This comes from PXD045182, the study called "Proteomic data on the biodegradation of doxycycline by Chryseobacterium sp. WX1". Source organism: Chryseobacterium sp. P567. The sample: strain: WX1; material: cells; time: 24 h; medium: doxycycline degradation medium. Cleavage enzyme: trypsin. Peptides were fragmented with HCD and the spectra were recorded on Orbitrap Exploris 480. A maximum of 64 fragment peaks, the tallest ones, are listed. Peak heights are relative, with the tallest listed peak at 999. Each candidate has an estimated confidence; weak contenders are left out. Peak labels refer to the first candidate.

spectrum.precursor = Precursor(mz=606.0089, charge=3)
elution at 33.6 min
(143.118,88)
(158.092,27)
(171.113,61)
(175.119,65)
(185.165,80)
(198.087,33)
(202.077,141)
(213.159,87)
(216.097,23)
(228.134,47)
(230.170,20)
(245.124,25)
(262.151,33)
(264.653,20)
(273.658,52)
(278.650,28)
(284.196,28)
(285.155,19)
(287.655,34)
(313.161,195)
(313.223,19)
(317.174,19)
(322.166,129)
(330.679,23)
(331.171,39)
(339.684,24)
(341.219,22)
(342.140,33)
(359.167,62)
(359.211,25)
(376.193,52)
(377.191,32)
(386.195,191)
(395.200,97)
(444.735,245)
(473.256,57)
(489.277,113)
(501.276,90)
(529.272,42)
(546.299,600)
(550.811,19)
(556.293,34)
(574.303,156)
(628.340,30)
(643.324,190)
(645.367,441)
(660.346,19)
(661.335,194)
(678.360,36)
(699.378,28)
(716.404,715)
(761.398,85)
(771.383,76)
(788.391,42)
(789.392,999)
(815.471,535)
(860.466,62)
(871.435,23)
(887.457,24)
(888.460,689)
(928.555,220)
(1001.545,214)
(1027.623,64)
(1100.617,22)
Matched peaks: 143.118: int. VA-CO, 158.092: y1-NH3, 171.113: int. VA, 175.119: y1, 185.165: int. VL-CO, 198.087: int. NT-H2O, 213.159: int. VL, 216.097: int. NT, 228.134: int. QV, 230.170: intact tag, 245.124: y2-NH3, 262.151: y2, 284.196: int. LVA, 285.155: int. GLN, 341.219: int. QVL, 359.167: y3-NH3, 359.211: b1, 376.193: y3, 473.256: b2, 489.277: y4, 529.272: y5-NH3, 546.299: y5, 556.293: b3-H2O, 574.303: b3, 628.340: y6-NH3, 643.324: b4-H2O, 645.367: y6, 661.335: b4, 699.378: y7-NH3, 716.404: y7, 761.398: a5, 771.383: b5-H2O, 789.392: b5, 815.471: y8, 860.466: a6, 871.435: b6-NH3, 888.460: b6, 928.555: y9, 1001.545: b7, 1027.623: y10, 1100.617: b8
Proposed peptides: {"[TMT6plex]-ENTSQVLVAVGLNSR": 0.99}
PTMs: a TMT 6/10/11-plex tag on the N-terminus
Formula: C74[13C]4H135N22[15N]O26
Theoretical neutral mass: 1815.0053 Da
Precursor error: -0.2 ppm
Intensity explained: 80%
Bonds covered: 14 of 14
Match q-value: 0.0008
Protein match: Glyoxalase/bleomycin resistance/extradiol dioxygenase family protein (EU348_09745, A0A411DM59)
Protein positions: 68-82
Residues the ladder does not order: none